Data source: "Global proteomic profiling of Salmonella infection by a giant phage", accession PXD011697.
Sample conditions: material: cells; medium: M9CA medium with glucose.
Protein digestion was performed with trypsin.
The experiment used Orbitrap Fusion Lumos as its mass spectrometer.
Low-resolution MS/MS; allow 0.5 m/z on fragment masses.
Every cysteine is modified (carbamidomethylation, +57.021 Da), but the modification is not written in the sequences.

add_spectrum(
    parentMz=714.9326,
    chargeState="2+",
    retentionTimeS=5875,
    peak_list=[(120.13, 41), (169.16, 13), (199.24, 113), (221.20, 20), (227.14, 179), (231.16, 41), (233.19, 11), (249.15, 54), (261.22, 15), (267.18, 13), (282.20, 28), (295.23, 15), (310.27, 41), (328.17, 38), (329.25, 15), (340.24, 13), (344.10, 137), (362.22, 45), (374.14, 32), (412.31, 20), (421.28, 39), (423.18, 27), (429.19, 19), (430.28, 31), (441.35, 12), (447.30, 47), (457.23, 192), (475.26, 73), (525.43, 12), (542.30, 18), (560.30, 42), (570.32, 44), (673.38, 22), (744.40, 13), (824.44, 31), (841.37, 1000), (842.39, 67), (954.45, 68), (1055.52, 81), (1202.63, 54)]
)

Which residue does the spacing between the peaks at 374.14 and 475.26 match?
The gap amounts to 101.12; the matching residue is threonine (T) at residue mass 101.05.

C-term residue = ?
Arginine, i.e. R.

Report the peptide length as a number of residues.
The peptide has 13 residues.

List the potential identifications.
LLFTIPALLNTGR
Match confidence: 99%

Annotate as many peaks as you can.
{"120.13": "immonium F", "199.24": "a2", "227.14": "b2", "328.17": "y6-H2O++", "374.14": "b3", "412.31": "y8-H2O++", "421.28": "y8++", "429.19": "y4-H2O", "430.28": "y4-NH3", "457.23": "b4-H2O", "475.26": "b4", "570.32": "b5-H2O", "673.38": "y6", "824.44": "y8-NH3", "841.37": "y8", "842.39": "y8 isotope", "954.45": "y9", "1055.52": "y10", "1202.63": "y11"}

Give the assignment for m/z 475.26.
At m/z 475.26: b4, corresponding to the first 4 residues (LLFT), charge 1+.